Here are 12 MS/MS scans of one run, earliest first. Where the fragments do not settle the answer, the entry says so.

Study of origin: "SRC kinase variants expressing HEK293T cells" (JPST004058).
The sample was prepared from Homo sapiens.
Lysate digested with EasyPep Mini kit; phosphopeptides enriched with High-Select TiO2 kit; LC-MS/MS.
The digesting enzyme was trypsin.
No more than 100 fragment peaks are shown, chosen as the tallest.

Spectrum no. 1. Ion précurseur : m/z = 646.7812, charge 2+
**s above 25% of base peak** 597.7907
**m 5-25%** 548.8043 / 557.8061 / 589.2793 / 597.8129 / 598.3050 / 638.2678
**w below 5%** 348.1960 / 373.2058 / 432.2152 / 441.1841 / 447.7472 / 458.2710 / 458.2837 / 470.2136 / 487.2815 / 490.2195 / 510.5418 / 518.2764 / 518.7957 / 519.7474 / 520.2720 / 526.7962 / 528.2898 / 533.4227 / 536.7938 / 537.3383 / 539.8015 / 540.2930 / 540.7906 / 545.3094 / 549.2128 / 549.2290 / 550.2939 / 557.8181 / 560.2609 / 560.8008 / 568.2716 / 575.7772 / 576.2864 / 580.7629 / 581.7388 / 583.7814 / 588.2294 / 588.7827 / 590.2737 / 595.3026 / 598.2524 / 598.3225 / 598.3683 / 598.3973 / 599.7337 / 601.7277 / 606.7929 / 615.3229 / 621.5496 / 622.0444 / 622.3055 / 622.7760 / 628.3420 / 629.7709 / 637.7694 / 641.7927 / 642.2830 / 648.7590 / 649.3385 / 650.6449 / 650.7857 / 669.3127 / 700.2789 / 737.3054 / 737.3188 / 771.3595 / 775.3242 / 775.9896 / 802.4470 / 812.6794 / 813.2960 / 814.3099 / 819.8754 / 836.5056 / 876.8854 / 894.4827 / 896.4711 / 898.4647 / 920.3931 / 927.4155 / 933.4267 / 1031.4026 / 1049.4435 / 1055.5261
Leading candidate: S(ph)RS(ph)RTSPVSR
Posterior probability: 0.50
Other possibilities: S(ph)RSRTS(ph)PVSR [0.20]; S(ph)RSRT(ph)SPVSR [0.10]; SRS(ph)RTS(ph)PVSR [0.10]
The doubt is over which residue is modified.
Organism: Homo sapiens
Fragment assignments for the first candidate: 458.27: y4; 545.31: y5; 549.23: b4-H3PO4; 597.79: precursor-H3PO4++; 628.34: y6-H2O; 637.77: precursor-H2O++; 638.27: precursor-NH3++; 737.31: b6-H3PO4; 802.45: y7; 933.43: b8-H3PO4; 1031.40: b8

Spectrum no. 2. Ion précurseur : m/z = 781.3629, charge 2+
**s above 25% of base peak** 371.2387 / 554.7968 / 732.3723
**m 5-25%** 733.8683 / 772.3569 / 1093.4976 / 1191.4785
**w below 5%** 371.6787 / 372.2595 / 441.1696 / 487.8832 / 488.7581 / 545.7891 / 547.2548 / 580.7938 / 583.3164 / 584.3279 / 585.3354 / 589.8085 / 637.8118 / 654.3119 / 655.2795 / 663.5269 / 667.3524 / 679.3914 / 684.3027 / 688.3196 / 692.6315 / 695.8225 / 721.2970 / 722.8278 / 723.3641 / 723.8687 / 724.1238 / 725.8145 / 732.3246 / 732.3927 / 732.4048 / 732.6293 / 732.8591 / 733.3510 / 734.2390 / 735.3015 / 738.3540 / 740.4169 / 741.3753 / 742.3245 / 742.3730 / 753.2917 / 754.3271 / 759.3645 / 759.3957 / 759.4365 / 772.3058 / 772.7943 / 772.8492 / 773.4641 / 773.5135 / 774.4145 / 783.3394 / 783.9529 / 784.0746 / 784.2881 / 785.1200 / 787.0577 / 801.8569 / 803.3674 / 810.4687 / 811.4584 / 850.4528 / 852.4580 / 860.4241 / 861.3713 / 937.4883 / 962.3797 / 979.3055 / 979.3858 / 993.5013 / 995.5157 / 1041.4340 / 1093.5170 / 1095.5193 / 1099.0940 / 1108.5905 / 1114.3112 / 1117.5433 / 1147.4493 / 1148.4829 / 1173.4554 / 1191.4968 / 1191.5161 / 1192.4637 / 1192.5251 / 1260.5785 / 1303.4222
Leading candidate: TANS(ph)PGSGARPDPVR
Posterior probability: 0.80
Other possibilities: T(ph)ANSPGSGARPDPVR [0.10]
The doubt is over which residue is modified.
Organism: Homo sapiens
Fragment assignments for the first candidate: 371.24: y3; 545.79: y11-H2O++; 547.25: b12-H3PO4++; 554.80: y11++; 583.32: y5; 732.37: precursor-H3PO4++; 734.24: b8-H2O; 772.36: precursor-H2O++; 772.85: precursor-NH3++; 810.47: y7; 850.45: y8-NH3; 937.49: y9-NH3; 962.38: b10-NH3; 979.39: b10; 1093.50: b12-H3PO4; 1108.59: y11; 1173.46: b12-H2O; 1191.48: b12

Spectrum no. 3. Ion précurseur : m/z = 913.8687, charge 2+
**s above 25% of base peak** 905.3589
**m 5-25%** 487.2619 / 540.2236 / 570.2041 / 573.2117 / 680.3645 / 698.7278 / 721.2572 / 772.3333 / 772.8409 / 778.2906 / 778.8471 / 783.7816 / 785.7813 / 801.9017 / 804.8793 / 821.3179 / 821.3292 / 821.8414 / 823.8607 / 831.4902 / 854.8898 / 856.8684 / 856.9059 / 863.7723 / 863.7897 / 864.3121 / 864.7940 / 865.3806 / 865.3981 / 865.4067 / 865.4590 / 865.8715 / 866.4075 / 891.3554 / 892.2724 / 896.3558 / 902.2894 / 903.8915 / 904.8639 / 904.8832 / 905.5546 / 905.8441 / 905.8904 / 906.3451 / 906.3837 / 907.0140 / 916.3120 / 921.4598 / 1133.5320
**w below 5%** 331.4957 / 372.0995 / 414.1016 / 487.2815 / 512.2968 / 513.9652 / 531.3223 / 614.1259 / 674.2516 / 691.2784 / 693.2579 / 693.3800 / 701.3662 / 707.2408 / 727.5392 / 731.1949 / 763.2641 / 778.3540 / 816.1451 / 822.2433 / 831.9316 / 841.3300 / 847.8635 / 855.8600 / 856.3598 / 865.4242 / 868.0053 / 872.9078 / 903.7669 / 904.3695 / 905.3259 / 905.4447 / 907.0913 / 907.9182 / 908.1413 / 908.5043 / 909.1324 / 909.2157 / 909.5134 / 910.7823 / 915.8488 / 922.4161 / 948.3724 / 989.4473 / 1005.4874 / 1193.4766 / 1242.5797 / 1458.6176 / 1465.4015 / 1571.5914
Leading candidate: QGPPC(cam)S(ph)DSEEEVERK
Posterior probability: 0.90
Formula: C69H112N21O33PS
Explained intensity: 26%
Organism: Homo sapiens
Fragment assignments: 531.32: y4; 540.22: b5; 772.33: y13-H3PO4++; 772.84: y13-H3PO4++ M+1; 821.33: y13++; 822.24: b7; 841.33: y14-NH3++; 904.86: precursor-H2O++; 905.36: precursor-NH3++; 1005.49: y8

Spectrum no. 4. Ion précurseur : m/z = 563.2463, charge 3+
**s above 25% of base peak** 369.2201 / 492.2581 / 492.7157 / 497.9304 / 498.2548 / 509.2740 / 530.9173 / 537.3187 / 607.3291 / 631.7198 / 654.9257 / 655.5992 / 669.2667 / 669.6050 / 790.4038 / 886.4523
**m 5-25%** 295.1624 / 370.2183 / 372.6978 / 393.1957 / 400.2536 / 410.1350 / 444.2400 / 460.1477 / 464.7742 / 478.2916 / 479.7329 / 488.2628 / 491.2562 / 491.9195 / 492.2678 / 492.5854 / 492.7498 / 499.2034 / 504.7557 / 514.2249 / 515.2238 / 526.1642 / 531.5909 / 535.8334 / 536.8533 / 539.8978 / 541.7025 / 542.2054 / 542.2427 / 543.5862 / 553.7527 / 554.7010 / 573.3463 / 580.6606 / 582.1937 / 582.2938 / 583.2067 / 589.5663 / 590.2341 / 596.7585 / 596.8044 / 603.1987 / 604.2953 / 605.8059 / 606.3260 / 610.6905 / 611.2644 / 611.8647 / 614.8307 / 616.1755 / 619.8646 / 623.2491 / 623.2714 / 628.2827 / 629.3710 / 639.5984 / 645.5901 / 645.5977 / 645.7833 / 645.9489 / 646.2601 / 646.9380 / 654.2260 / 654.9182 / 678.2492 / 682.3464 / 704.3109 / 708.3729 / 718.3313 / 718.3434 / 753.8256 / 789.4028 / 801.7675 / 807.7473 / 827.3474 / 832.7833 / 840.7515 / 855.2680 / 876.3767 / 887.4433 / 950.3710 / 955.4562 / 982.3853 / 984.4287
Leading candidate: GPKPEPPGS(ph)GS(ph)PAPPR
Posterior probability: 0.90
Formula: C67H108N20O27P2
Explained intensity: 20%
Organism: Homo sapiens
Fragment assignments: 369.22: y3; 491.26: b5-H2O; 492.72: b10++; 509.27: b5; 537.32: y5; 541.70: y10++; 590.23: y11++; 606.33: b6; 611.26: b13-H3PO4++; 704.31: y6; 718.34: y14-H3PO4++; 886.45: b10-H3PO4; 984.43: b10

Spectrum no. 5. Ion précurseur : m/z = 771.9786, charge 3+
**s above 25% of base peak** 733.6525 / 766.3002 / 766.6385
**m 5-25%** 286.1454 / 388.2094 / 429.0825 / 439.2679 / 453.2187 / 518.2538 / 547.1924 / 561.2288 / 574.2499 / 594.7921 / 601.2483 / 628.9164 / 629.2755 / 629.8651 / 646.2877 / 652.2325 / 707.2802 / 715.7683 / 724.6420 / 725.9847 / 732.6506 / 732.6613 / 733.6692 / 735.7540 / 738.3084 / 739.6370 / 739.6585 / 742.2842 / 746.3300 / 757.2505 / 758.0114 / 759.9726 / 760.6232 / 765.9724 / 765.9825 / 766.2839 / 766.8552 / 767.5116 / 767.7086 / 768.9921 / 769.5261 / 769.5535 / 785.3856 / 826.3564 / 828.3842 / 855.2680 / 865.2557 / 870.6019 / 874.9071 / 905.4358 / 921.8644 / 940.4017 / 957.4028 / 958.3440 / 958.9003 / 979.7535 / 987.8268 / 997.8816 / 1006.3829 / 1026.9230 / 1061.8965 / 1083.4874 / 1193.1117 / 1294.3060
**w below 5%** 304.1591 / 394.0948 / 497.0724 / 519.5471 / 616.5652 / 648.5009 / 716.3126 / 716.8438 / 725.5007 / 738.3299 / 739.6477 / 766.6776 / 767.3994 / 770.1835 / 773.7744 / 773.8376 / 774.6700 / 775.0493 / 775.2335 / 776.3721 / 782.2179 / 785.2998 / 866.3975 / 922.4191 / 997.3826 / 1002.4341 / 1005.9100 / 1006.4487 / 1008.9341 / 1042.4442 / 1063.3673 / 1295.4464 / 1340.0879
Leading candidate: C(cam)TS(ph)HSETPTVDDEEKVDER
Posterior probability: 0.60
Other possibilities: C(cam)TSHS(ph)ETPTVDDEEKVDER [0.20]; C(cam)T(ph)SHSETPTVDDEEKVDER [0.05]
The doubt is over which residue is modified.
Organism: Homo sapiens
Fragment assignments for the first candidate: 286.15: y2-H2O; 304.16: y2; 429.08: b3; 518.25: y4; 765.97: precursor-H2O+++; 766.30: precursor-NH3+++; 766.64: precursor-NH3+++ M+1; 766.86: y13++; 782.22: b6; 785.30: b7-H3PO4; 865.26: b7-H2O; 874.91: y15++; 997.38: b17-NH3++; 997.88: b17-NH3++ M+1; 1002.43: y8-NH3; 1026.92: y17++; 1061.90: b18-NH3++; 1063.37: b9-H2O; 1295.45: b11

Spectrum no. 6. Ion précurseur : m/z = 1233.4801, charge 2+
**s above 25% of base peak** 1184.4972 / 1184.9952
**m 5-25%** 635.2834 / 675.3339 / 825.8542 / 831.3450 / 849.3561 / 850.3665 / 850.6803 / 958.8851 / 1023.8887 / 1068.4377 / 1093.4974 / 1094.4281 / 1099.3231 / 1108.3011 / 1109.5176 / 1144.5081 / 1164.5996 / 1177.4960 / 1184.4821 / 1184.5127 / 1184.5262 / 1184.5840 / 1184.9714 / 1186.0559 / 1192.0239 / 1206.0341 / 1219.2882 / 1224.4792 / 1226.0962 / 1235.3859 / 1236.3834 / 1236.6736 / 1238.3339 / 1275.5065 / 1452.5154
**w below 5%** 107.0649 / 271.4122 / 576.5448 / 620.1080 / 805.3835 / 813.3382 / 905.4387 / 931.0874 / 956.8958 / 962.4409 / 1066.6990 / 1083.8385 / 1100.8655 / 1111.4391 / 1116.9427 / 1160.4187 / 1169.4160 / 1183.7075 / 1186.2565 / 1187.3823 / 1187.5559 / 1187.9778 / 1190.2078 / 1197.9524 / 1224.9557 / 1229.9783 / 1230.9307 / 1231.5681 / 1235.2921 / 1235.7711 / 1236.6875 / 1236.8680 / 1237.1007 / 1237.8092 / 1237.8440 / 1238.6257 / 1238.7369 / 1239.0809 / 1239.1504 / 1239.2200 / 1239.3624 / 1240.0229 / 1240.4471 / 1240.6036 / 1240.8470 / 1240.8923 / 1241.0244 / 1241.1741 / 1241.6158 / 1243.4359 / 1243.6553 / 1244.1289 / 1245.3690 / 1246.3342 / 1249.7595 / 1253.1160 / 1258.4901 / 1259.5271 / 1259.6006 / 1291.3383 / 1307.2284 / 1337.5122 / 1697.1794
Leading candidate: FSGEEGEIEDDES(ph)GTENREEK
Posterior probability: 0.85
Formula: C95H145N26O49P
Explained intensity: 13%
Organism: Homo sapiens
Fragment assignments: 675.33: y5; 831.35: b8-H2O; 849.36: b8; 905.44: y7; 958.89: y16++; 962.44: y8; 1111.44: y9-H2O; 1160.42: b20++; 1184.48: precursor-H3PO4++; 1224.48: precursor-H2O++; 1224.96: precursor-NH3++; 1258.49: y10; 1337.51: b12

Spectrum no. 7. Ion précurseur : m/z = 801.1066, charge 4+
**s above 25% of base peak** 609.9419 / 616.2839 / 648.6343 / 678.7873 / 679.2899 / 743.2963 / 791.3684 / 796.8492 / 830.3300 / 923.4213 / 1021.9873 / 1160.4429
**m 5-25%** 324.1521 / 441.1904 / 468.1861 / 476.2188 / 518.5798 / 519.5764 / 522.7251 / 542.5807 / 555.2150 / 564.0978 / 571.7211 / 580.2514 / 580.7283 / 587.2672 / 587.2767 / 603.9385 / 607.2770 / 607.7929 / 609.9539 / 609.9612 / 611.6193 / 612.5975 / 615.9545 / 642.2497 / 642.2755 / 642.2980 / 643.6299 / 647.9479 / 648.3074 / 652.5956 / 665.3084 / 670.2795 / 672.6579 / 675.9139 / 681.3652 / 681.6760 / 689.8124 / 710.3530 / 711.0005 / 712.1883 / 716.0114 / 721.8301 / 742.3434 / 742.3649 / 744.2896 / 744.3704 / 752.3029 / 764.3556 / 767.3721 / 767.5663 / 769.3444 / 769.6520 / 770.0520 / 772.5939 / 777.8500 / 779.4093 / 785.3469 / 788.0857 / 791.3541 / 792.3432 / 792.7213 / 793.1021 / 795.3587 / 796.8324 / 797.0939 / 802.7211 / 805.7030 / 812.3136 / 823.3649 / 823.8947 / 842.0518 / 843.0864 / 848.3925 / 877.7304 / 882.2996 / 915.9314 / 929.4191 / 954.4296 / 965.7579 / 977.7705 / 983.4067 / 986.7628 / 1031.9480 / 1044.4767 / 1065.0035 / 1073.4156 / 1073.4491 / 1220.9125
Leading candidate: SPSPSSPAAVNHHSSSDISPVSNESTSSS(ph)PGK
Posterior probability: 0.85
Formula: C127H202N39O56P
Explained intensity: 41%
Organism: Homo sapiens
Fragment assignments: 468.19: y4; 555.22: y5; 571.72: y11-H2O++; 580.73: y11++; 615.95: b19+++; 616.28: b19+++ M+1; 642.25: y6; 648.31: b20+++; 670.28: y13-NH3++; 678.79: y13++; 679.29: y13++ M+1; 743.30: y7; 764.36: b9-H2O; 791.37: b24+++; 796.85: precursor-NH3++++; 797.09: precursor-NH3++++ M+1; 812.31: y8-H2O; 823.36: b17++; 830.33: y8; 923.42: b19++; 1065.00: b22++; 1073.42: y10; 1160.44: y11

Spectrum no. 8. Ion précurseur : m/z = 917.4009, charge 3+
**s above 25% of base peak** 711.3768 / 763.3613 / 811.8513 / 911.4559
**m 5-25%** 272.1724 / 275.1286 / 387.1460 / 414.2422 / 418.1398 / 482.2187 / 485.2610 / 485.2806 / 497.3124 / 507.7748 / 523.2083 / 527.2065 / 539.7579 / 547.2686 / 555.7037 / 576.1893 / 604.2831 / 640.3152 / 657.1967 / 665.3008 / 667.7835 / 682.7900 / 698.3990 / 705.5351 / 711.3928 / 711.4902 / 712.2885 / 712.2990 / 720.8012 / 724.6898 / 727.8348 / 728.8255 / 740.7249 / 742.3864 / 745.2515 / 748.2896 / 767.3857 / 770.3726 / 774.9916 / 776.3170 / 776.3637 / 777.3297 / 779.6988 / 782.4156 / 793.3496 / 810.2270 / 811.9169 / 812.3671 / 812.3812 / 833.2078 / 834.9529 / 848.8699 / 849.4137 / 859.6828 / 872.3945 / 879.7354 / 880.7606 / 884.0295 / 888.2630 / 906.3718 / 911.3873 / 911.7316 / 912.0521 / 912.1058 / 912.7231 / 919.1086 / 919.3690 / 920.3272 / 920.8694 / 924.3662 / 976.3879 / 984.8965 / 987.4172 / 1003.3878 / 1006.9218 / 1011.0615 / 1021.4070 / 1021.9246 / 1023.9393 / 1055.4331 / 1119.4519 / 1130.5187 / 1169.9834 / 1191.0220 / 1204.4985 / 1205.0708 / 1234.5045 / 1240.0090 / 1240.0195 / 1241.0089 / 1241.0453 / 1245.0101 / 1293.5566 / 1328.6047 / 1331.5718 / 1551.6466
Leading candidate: RGEAAS(ph)GSGAELQEQAGC(cam)EAPEAAAPR
Posterior probability: 0.50
Other possibilities: RGEAASGS(ph)GAELQEQAGC(cam)EAPEAAAPR [0.50]
The doubt is over which residue is modified.
Organism: Homo sapiens
Fragment assignments for the first candidate: 272.17: y2; 414.24: y4; 418.14: internal AGC(cam)E; 485.28: y5; 527.21: b11++; 711.38: y7; 712.30: b14++; 728.83: y14++; 776.32: b15++; 782.42: y8; 811.85: b16++; 849.41: y16++; 911.39: precursor-H2O+++; 911.46: y9; 911.73: precursor-NH3+++; 924.37: b10; 976.39: b19-NH3++; 984.90: b19++; 1191.02: b25-H3PO4++; 1204.50: b24++; 1240.01: b25++; 1551.65: b15

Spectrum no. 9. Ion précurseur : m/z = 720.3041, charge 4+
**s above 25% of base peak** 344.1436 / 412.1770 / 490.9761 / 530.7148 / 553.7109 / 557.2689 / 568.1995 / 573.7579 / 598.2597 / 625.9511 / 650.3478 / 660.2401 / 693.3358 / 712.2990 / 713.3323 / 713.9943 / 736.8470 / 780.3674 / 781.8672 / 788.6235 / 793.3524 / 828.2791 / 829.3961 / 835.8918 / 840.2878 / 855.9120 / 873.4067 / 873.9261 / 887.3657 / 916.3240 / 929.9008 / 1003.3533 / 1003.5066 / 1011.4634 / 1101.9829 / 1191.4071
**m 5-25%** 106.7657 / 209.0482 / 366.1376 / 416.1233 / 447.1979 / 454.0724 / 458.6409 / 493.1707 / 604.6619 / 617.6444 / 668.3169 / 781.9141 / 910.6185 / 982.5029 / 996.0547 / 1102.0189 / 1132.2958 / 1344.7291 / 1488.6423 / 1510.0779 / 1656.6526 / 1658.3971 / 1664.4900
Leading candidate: SSPHSTY(ph)YMGQSSSGGSIHSNLEQEK
Posterior probability: 0.50
Fragment assignments: 493.17: b8-H2O++; 625.95: y18+++; 660.24: b11++; 693.34: y13++; 736.85: y14++; 780.37: y15++; 829.40: y7-H2O; 835.89: y16-NH3++; 840.29: b7; 929.90: y18-NH3++; 1003.35: b8; 1191.41: b10

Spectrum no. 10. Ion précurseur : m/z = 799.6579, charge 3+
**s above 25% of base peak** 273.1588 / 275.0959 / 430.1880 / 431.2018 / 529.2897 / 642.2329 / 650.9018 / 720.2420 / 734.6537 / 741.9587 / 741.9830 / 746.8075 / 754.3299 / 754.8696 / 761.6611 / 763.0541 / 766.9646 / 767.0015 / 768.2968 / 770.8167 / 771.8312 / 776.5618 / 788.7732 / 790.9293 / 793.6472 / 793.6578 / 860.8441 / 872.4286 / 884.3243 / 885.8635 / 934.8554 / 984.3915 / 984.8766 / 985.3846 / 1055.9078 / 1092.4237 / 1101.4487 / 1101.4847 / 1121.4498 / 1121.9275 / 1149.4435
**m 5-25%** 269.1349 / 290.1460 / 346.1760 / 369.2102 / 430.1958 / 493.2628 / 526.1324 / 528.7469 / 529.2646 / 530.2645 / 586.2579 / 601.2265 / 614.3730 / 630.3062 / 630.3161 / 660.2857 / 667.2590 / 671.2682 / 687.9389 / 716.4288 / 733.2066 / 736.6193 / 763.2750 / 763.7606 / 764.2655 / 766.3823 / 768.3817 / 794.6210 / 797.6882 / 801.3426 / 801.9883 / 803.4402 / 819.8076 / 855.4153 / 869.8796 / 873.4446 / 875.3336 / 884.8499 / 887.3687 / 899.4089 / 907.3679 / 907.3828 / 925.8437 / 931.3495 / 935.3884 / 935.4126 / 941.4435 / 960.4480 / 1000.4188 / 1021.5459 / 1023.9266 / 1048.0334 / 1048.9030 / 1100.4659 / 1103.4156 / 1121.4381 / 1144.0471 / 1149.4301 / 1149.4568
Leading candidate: VGGSEVTELSGSGHDSS(ph)YYDDR
Posterior probability: 0.45
Other possibilities: VGGSEVTELSGSGHDS(ph)SYYDDR [0.40]
The doubt is over which residue is modified.
Organism: Homo sapiens
Fragment assignments for the first candidate: 290.15: y2; 430.20: b5; 529.26: b6; 630.31: b7; 763.28: y13++; 767.00: precursor-H3PO4+++; 770.82: y14-H3PO4++; 793.65: precursor-H2O+++; 819.81: y14++; 872.43: b9; 875.33: y15-H2O++; 884.32: y15++; 885.86: y16-H3PO4++; 887.37: y7-H3PO4; 925.84: y16-H2O++; 934.86: y16++; 935.39: y17-H3PO4++; 941.44: b10-H2O; 984.39: y17++; 1048.90: y18++; 1092.42: y19++; 1100.47: y21-H3PO4++; 1149.44: y21++

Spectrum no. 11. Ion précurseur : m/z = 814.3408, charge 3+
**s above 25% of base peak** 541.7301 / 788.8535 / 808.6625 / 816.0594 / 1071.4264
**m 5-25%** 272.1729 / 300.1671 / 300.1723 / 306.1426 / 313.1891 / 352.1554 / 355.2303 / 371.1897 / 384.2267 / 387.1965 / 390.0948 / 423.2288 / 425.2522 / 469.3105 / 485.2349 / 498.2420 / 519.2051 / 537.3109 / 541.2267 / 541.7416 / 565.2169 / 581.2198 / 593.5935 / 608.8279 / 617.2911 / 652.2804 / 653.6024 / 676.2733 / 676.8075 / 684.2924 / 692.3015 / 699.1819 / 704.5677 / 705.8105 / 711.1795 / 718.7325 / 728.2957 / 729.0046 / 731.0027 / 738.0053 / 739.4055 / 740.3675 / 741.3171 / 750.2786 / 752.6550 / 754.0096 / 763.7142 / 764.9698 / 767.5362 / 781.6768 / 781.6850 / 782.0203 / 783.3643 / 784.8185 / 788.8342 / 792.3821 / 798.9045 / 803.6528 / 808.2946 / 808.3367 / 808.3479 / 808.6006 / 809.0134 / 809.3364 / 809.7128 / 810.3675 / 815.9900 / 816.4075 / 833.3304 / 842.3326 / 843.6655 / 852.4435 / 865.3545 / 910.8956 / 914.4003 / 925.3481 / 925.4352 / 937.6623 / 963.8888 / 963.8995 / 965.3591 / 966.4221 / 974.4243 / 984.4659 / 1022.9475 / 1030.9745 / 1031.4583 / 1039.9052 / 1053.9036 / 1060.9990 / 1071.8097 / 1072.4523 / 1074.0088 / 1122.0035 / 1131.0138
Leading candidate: WISENQDSADVDPQEHS(ph)FTR
Posterior probability: 0.80
Other possibilities: WISENQDSADVDPQEHSFT(ph)R [0.05]
The doubt is over which residue is modified.
Organism: Homo sapiens
Fragment assignments for the first candidate: 272.17: a2; 300.17: b2; 387.20: b3; 423.23: y3; 498.24: b4-H2O; 541.23: y8++; 741.32: y12++; 781.68: precursor-H3PO4+++; 784.82: y13++; 808.34: precursor-H2O+++; 808.66: precursor-NH3+++; 833.33: y14-H2O++; 842.33: y14++; 914.40: y16-H3PO4++; 1031.46: b9; 1071.43: y18++

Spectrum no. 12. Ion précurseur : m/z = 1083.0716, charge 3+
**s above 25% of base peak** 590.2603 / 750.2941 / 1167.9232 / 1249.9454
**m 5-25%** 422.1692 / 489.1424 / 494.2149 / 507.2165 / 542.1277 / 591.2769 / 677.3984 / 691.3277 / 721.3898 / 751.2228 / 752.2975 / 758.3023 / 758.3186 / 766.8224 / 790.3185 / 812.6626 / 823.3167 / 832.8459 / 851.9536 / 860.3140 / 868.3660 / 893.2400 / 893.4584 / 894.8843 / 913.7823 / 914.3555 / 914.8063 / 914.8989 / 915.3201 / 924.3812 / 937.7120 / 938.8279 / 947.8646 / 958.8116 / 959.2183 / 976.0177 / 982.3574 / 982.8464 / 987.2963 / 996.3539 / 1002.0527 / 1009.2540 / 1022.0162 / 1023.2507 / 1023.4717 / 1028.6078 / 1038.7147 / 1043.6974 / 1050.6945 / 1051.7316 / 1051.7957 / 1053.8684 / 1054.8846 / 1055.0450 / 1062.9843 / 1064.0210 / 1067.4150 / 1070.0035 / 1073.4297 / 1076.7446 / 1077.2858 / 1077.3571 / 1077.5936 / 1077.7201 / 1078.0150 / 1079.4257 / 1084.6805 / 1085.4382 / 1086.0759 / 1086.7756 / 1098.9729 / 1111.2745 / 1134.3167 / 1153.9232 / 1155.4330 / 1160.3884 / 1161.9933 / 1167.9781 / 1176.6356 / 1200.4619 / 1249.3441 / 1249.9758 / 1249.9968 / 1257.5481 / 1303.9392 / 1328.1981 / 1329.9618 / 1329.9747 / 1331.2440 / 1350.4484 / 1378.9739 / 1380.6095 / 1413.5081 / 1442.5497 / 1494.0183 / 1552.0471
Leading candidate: DEEDGKDS(ph)DEAEDAELYDDLYC(cam)PAC(cam)DK
Posterior probability: 0.85
Formula: C128H188N31O62PS2
Explained intensity: 21%
Organism: Homo sapiens
Fragment assignments: 422.17: y3; 489.14: b4; 590.26: y5; 750.29: y6; 758.30: y12-NH3++; 766.82: y12++; 914.81: b16++; 924.38: y15++; 996.35: b17++; 1053.87: b18++; 1167.92: b20++; 1200.46: b21-H3PO4++; 1413.51: b24++